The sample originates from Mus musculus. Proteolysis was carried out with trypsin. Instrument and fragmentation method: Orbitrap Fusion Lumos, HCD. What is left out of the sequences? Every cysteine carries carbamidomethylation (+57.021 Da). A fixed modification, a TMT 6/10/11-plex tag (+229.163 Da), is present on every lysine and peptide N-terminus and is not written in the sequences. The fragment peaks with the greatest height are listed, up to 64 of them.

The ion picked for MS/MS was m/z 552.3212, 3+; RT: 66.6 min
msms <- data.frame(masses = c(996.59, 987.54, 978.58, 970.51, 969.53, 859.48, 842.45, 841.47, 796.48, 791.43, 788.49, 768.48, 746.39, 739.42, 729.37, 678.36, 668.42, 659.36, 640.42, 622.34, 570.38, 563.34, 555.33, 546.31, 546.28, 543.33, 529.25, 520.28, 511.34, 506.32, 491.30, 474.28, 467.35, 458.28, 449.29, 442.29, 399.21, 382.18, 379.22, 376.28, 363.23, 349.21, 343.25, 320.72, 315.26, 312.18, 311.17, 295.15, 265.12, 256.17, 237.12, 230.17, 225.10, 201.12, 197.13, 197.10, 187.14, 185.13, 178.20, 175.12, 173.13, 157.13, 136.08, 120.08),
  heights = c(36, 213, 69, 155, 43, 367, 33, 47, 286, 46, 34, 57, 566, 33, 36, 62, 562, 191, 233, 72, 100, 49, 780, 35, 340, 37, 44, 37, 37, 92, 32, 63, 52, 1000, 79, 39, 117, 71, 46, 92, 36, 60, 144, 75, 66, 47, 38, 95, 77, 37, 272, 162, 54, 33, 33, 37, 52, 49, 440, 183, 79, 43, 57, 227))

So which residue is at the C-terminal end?
Arginine [R].

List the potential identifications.
- LDPIQLSIFSHR 99%

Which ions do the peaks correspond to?
immonium F	120.08
internal LS-CO	173.13
y1	175.12
internal SH-CO	197.10
internal LS	201.12
internal SH	225.10
whole tag	230.17
y2-NH3	295.15
y2	312.18
a1	315.26
b1	343.25
y3-NH3	382.18
y3	399.21
b2	458.28
y4-NH3	529.25
y4	546.28
b3	555.33
a4	640.42
y5	659.36
b4	668.42
y6-NH3	729.37
y6	746.39
a5	768.48
b5	796.48
y7-H2O	841.47
y7-NH3	842.45
y7	859.48
y8-H2O	969.53
y8-NH3	970.51
b7-H2O	978.58
y8	987.54
b7	996.59